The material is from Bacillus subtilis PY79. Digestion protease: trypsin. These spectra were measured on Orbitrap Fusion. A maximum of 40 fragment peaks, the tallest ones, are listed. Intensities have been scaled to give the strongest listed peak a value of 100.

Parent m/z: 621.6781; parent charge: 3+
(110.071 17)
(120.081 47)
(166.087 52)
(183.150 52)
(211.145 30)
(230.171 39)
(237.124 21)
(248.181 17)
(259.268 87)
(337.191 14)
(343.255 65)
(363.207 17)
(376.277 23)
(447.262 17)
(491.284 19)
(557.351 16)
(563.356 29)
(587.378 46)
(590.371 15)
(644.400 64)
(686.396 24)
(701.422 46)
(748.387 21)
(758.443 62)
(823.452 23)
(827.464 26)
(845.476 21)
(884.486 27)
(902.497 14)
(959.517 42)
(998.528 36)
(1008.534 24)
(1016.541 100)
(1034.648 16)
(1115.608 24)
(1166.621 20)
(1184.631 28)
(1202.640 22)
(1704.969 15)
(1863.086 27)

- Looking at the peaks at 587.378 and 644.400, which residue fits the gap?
  The gap comes to 57.022. The residue that fits is glycine (G), residue mass 57.021.

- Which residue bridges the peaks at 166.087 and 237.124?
  The step is 71.037; alanine (A) has residue mass 71.037 and matches it.

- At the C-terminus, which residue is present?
  F = phenylalanine.

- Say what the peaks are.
  - 166.087: y1
- 237.124: y2
- 447.262: y4
- 343.255: b1
- 587.378: b3
- 644.400: b4
- 701.422: b5
- 758.443: b6
- 845.476: b7
- 902.497: b8
- 959.517: b9
- 1016.541: b10
- 1115.608: b11
- 1202.640: b12
- 827.464: b7-18
- 884.486: b8-18
- 998.528: b10-18
- 1184.631: b12-18
- 183.150: internal PI-28
- 211.145: internal PI
- 120.081: imm F
- 230.171: cleaved tag

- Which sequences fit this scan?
  (+229.16)-LPFGGGSGGGVSITPIAF 0.99

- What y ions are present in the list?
  y1, y2 and y4.